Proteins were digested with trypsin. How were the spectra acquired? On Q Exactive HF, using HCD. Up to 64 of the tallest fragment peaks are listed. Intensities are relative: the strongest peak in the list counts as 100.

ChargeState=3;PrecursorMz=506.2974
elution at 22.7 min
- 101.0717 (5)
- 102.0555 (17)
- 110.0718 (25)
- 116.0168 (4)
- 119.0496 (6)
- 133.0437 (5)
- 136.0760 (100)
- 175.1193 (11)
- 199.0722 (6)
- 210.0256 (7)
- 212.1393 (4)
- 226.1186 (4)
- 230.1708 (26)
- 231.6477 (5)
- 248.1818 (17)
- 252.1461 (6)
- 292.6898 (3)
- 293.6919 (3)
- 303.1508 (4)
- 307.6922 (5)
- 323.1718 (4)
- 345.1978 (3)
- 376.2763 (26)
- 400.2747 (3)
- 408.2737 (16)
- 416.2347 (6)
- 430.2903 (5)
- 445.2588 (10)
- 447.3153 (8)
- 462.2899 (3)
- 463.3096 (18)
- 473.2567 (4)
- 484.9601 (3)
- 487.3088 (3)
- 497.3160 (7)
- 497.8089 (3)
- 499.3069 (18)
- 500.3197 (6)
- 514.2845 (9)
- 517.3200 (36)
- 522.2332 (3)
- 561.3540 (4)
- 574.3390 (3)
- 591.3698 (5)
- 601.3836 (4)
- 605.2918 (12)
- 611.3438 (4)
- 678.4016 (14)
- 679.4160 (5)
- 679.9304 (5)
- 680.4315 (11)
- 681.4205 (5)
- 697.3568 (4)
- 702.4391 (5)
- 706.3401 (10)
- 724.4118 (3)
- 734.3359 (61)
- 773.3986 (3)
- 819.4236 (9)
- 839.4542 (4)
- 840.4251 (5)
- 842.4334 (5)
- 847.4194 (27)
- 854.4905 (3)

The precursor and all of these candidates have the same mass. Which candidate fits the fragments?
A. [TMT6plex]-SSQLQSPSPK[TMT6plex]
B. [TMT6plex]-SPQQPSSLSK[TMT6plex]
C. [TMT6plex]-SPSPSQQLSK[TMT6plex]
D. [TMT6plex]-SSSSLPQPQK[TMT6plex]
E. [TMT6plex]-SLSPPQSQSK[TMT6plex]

E ([TMT6plex]-SLSPPQSQSK[TMT6plex]). Matching b and y ions: 1 for A, 2 for B, 2 for C, 2 for D and 6 for E.

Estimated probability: 99%
Peak annotations: y1 376.2763, y2 463.3096, y3 591.3698, y4 678.4016, b2 430.2903, b3 517.3200, y3-NH3 574.3390, b3-H2O 499.3069, imm Q 101.0717, whole tag 230.1708